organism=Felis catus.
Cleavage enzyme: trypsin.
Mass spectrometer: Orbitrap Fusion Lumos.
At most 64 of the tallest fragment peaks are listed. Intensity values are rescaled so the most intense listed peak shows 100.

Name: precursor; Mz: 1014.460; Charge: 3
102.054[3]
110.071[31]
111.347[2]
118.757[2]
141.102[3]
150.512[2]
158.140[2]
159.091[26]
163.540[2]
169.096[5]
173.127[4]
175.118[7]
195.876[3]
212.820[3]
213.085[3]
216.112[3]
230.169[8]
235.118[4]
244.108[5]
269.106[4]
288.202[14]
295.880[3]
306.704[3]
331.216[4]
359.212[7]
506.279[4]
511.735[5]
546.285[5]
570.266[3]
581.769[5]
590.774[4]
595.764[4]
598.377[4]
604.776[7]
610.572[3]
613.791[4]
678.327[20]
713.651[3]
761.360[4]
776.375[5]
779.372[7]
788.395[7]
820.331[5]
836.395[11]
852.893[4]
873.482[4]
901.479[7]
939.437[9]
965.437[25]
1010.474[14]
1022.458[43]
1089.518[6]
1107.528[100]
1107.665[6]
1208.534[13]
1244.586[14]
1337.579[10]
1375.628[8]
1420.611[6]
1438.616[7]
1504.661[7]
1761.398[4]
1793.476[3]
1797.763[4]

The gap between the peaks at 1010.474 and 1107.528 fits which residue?
The spacing comes out at 97.054. That corresponds to proline (P), residue mass 97.053.

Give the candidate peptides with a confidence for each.
[TMT6plex]-EFGDTGEGWETVEMHPAYTEEELR (almost certain, 99%)

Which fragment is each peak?
102.054,immonium E
110.071,immonium H
141.102,int(PA-CO)
159.091,immonium W
169.096,int(PA)
175.118,y1
216.112,int(GW-CO)
230.169,whole tag
235.118,int(HP)
244.108,int(GW)
269.106,int(MH)
288.202,y2
331.216,a1
359.212,b1
506.279,b2
546.285,y4
613.791,y10-H2O 2+
678.327,b4
761.360,b5-H2O
776.375,y6
779.372,b5
836.395,b6
852.893,y14 2+
939.437,y7
965.437,b7
1010.474,y8
1022.458,b8
1089.518,y9-H2O
1107.528,y9
1208.534,b9
1244.586,y10
1337.579,b10
1375.628,y11
1420.611,b11-H2O
1438.616,b11
1504.661,y12
1797.763,b14

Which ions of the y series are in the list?
y1, y2, y4, y6, y7, y8, y9, y10, y11, y12 and y14.

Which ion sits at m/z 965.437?
Identity of m/z 965.437: b7 - the first 7 residues (EFGDTGE), charge 1+.